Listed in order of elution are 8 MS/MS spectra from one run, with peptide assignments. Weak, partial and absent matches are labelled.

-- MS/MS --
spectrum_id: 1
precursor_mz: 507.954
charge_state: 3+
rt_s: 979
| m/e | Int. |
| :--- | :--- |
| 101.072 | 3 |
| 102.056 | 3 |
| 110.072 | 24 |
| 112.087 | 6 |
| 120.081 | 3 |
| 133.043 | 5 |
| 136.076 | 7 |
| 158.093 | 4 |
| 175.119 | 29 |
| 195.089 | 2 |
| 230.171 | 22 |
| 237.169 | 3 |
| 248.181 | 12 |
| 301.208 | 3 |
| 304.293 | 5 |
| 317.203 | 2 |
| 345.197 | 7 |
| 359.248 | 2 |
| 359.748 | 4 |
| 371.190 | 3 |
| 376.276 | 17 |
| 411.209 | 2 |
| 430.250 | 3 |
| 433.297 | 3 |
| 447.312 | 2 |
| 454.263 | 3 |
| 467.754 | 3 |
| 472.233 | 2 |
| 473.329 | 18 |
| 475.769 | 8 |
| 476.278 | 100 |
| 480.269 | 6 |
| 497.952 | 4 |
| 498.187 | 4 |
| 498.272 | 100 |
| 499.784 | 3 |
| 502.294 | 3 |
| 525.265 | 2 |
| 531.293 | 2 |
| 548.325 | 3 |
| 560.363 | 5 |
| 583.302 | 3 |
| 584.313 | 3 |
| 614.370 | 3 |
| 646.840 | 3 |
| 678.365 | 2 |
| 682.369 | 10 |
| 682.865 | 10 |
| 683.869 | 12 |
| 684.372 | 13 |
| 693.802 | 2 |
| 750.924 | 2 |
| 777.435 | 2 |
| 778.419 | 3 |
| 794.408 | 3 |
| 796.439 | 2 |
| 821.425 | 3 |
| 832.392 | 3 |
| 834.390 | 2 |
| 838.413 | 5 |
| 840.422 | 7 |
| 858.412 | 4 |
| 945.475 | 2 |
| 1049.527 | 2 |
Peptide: (+229.16)-SREC(+57.02)SLSPK(+229.16) [0.55]
Peak assignments:
102.056: E immonium
112.087: R-17 immonium
133.043: C(cam) immonium
230.171: cleaved tag
237.169: y2^2
317.203: b1
359.248: y1-17
376.276: y1
473.329: y2
525.265: b7^2
560.363: y3
945.475: b6-17
1049.527: b7

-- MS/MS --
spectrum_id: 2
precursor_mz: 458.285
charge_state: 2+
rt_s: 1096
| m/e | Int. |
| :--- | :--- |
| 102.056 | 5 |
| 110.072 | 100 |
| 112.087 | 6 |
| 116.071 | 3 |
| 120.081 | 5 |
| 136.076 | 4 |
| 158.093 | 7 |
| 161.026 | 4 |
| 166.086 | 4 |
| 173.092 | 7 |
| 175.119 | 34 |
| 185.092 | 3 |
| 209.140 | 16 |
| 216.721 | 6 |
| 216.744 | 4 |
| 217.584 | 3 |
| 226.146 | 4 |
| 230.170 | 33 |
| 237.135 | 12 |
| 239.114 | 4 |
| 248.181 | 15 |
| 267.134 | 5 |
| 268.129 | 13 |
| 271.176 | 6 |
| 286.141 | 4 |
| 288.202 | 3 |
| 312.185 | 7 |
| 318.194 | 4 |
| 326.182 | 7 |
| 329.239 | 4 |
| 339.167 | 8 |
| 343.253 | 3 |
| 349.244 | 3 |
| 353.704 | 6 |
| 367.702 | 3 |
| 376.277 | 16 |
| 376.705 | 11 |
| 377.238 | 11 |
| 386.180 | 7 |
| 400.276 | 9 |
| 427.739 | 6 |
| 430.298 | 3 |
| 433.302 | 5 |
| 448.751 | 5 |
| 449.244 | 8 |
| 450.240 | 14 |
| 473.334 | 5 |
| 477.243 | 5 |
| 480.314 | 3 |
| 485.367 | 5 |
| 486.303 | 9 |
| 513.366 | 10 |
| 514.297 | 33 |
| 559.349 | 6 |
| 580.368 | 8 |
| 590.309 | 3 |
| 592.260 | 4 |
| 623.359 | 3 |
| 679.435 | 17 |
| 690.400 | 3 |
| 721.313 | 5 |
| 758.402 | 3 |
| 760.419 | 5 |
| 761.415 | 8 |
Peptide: not identified

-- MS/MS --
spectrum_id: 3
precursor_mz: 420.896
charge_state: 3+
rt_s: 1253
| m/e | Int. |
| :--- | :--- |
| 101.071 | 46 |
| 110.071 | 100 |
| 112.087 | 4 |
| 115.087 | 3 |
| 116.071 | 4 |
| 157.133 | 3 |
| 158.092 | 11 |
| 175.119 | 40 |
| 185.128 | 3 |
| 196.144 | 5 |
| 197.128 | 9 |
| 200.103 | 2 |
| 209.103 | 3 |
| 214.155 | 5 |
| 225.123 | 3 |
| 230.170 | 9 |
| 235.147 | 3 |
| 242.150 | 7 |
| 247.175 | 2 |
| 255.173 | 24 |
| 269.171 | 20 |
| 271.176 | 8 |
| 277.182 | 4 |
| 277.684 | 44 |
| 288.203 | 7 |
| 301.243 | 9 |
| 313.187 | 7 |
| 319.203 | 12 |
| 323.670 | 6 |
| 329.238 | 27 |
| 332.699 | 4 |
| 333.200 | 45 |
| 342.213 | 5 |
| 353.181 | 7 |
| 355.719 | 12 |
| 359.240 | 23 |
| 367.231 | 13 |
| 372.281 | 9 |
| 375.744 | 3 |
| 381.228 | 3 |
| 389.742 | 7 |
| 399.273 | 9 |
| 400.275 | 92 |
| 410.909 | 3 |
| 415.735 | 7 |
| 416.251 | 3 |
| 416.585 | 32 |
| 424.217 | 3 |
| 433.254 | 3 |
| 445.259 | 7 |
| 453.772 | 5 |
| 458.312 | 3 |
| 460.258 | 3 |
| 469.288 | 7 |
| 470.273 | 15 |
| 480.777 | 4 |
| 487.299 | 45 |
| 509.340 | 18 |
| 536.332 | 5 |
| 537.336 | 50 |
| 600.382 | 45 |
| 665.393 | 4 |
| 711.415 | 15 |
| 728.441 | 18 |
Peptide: unknown

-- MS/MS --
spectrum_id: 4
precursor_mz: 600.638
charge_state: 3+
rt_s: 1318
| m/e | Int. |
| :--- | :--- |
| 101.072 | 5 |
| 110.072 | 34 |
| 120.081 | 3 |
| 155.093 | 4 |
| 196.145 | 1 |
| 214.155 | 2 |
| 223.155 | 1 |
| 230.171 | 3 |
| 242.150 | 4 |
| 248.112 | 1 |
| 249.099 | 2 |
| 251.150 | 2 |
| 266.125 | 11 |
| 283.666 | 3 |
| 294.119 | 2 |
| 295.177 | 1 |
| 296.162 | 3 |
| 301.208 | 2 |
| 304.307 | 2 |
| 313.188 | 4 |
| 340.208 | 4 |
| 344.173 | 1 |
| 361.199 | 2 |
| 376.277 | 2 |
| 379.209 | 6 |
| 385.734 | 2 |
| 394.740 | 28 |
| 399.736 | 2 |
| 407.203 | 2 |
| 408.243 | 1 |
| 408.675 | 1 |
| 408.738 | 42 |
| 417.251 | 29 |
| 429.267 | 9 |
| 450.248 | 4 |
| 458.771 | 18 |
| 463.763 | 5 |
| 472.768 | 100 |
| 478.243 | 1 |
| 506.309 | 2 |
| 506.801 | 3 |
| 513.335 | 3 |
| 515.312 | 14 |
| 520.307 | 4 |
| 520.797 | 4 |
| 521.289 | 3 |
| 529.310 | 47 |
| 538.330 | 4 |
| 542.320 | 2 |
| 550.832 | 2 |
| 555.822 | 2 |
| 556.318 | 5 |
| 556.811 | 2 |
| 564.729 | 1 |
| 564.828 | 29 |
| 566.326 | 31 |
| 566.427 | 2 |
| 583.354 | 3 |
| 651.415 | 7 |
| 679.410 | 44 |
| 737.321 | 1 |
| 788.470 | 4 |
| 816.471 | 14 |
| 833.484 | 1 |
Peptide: no confident match

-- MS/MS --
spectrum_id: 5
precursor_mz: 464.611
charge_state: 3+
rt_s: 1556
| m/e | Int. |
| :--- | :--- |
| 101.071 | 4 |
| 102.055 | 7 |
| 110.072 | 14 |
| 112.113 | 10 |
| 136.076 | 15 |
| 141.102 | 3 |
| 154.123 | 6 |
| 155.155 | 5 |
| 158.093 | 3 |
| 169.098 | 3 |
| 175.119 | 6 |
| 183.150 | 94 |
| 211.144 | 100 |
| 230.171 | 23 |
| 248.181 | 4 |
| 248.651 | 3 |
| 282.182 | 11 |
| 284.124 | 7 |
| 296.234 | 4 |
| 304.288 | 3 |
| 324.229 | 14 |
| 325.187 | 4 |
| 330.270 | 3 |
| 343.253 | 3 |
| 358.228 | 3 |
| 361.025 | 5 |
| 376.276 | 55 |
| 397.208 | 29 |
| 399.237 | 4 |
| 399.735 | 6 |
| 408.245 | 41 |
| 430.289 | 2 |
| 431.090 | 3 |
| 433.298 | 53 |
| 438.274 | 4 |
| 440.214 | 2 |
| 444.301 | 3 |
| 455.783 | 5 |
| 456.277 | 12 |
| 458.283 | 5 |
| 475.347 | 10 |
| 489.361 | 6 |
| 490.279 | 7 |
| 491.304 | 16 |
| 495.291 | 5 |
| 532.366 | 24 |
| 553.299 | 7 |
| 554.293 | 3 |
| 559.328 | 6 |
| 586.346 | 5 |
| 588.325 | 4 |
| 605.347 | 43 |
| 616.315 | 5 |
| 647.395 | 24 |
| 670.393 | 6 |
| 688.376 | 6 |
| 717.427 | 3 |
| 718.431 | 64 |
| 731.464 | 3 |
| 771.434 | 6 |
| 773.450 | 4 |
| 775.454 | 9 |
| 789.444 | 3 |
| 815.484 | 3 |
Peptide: (+229.16)-LSEETQVK(+229.16) [0.75]
Peak assignments:
101.071: Q immonium
102.055: E immonium
230.171: cleaved tag
343.253: b1
376.276: y1
408.245: y5-18^2
430.289: b2
475.347: y2
559.328: b3
688.376: b4
815.484: y5-18

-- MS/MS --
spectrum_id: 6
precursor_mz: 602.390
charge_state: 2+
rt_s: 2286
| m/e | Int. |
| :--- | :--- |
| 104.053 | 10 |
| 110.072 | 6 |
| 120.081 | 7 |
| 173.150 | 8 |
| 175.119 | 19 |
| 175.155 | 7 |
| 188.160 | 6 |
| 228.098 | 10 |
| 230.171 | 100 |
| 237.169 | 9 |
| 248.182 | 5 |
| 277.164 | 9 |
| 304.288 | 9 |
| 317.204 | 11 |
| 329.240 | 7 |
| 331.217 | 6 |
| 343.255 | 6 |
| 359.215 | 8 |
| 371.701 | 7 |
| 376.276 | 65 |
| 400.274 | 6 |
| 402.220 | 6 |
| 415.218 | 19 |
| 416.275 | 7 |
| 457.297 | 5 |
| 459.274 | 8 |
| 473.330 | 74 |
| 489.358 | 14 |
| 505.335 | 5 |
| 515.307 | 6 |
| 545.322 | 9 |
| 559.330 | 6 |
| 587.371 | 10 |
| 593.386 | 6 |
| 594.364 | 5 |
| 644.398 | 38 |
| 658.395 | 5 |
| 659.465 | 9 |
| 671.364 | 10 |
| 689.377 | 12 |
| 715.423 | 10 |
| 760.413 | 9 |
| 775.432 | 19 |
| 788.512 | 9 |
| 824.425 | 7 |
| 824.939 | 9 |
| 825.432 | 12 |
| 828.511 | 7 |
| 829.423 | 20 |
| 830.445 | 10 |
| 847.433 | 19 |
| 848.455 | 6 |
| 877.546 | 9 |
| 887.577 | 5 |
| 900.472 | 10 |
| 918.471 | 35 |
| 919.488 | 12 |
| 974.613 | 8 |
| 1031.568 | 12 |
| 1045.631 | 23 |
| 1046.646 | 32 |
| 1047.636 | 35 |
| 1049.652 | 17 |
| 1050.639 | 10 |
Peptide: (+229.16)-SVEGLLK(+229.16) [0.65]
Peak assignments:
230.171: cleaved tag
317.204: b1
376.276: y1
416.275: b2
489.358: y2
545.322: b3
593.386: parent-18^2
659.465: y4
715.423: b5
788.512: y5
828.511: b6
887.577: y6

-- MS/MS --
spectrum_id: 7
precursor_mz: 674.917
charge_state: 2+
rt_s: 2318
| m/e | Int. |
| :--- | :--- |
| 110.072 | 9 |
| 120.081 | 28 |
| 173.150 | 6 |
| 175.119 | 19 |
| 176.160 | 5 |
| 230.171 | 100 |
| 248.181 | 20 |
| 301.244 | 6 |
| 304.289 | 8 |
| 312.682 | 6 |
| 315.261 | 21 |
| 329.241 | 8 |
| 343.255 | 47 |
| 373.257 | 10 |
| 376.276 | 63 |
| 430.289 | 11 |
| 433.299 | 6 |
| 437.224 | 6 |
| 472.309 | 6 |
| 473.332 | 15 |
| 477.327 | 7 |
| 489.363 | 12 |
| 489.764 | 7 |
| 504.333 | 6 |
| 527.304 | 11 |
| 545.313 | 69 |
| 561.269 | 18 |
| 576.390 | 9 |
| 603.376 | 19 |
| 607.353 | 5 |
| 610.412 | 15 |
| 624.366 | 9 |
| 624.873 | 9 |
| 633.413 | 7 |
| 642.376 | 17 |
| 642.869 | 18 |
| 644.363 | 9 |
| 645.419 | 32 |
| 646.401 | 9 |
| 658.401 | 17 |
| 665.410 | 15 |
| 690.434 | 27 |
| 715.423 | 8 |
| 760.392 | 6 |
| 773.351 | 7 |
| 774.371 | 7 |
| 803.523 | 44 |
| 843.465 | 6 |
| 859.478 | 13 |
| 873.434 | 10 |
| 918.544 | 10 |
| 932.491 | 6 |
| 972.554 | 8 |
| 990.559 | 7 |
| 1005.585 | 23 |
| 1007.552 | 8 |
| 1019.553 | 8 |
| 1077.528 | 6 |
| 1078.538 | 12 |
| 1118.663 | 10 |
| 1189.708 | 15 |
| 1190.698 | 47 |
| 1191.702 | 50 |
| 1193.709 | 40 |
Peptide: no confident match

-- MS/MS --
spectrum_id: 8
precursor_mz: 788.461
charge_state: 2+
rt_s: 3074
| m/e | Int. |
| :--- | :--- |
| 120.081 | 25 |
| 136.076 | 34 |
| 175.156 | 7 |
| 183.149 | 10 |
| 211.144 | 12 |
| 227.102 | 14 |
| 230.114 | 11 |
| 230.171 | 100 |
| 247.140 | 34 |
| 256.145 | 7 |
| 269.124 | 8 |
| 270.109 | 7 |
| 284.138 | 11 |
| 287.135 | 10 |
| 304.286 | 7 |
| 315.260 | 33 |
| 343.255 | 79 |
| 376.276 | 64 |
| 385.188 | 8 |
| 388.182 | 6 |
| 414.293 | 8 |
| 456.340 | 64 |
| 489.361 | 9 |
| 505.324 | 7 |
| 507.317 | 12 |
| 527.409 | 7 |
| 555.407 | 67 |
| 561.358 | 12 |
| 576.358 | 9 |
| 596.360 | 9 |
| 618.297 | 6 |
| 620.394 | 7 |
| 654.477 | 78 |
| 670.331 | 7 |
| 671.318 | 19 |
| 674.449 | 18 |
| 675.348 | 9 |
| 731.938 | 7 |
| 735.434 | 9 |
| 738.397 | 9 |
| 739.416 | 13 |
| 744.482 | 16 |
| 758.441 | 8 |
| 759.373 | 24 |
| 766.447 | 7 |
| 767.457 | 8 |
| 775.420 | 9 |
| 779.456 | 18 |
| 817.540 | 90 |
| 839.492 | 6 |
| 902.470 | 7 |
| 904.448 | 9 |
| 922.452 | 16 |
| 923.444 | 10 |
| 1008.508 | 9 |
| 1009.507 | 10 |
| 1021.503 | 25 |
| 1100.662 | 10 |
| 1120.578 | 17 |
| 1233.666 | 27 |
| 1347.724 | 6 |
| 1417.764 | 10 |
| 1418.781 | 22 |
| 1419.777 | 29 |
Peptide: none found

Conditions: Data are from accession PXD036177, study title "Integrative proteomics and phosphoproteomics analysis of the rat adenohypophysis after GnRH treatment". This one is from Rattus norvegicus. Experimental condition: material: adenohypophysis; multiplexed conditions: negative control and GnRH (gonadorelin) treated. The digest was prepared with trypsin. Tandem mass spectra were obtained on Q Exactive HF by means of HCD fragmentation.